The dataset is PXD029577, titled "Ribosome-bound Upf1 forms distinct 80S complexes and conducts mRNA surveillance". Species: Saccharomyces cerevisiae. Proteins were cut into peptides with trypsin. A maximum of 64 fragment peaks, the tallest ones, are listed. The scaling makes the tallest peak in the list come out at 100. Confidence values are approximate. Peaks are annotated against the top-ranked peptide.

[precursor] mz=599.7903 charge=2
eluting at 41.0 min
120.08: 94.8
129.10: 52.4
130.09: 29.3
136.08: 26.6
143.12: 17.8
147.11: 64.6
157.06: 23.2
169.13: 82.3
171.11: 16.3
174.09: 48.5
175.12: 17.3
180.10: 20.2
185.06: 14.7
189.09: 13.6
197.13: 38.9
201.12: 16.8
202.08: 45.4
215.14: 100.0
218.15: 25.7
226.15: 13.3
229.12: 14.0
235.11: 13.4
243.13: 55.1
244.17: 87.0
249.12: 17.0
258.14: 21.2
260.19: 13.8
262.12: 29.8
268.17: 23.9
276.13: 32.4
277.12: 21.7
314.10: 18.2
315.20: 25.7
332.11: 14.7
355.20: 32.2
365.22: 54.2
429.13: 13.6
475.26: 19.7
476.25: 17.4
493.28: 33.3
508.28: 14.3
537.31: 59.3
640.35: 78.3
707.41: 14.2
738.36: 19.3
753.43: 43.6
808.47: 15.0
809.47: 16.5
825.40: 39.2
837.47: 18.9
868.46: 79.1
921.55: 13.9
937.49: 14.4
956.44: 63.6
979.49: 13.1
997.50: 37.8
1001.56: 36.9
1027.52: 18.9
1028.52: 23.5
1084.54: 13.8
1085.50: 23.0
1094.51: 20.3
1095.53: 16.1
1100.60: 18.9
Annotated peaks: F immonium at 120.08 | y1-H2O at 129.10 | y1-NH3 at 130.09 | y1 at 147.11 | a2 at 174.09 | b2-NH3 at 185.06 | y2-NH3 at 201.12 | b2 at 202.08 | y2 at 218.15 | b3-NH3 at 314.10 | internal SED at 332.11 | y3 at 365.22 | b4-NH3 at 429.13 | y4-H2O at 475.26 | y4-NH3 at 476.25 | y4 at 493.28 | y5 at 640.35 | y6 at 753.43 | y7 at 868.46 | y8-H2O at 979.49 | y8 at 997.50 | y9 at 1084.54
Plausible peptides:
1. NSEDLFQFAK, confident, 99%
Modified residues: none | Chemical formula: C54H79N13O18 | Precursor mass error: -0.5 ppm | Intensity explained: 41% | Bond coverage: 9 of 9 | Source protein: Exocyst complex component SEC3 (SEC3, P33332) | Species: Saccharomyces cerevisiae | Observed mass: 1197.566 Da | Residues whose order the peaks leave open: none